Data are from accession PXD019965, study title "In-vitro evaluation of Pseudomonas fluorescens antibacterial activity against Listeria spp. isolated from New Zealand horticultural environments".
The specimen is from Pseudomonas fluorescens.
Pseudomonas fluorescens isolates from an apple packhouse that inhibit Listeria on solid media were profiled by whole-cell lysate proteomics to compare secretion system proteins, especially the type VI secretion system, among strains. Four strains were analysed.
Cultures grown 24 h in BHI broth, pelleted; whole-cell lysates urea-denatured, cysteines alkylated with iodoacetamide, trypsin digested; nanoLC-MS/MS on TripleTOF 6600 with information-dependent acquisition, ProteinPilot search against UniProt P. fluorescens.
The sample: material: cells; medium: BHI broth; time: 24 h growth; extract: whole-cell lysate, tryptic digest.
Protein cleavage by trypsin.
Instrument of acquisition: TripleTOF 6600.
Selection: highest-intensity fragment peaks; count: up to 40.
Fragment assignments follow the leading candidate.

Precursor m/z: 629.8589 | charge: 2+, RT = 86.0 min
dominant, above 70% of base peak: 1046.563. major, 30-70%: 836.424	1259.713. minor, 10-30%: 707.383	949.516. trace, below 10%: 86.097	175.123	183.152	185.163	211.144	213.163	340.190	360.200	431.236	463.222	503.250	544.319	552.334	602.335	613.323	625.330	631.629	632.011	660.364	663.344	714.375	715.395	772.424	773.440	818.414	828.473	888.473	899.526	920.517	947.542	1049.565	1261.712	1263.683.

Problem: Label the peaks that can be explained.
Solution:
| m/z | ion |
|---|---|
| 360.200 | y3 |
| 431.236 | y4 |
| 544.319 | y5 |
| 707.383 | y6 |
| 836.424 | y7 |
| 949.516 | y8 |
| 1046.563 | y9 |
| 213.163 | b2 |
| 552.334 | b5 |
| 715.395 | b6 |
| 828.473 | b7 |
| 899.526 | b8 |
| 818.414 | y7-H2O |
| 185.163 | a2 |
| 211.144 | int LP |
| 340.190 | int PLE |
| 503.250 | int PLEY |
| 86.097 | immonium L/I |

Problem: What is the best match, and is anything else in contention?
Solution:
- VLPLEYLANAR	0.99

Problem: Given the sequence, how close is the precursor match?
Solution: Theory gives m/z 629.8613; the error is then -3.9 ppm.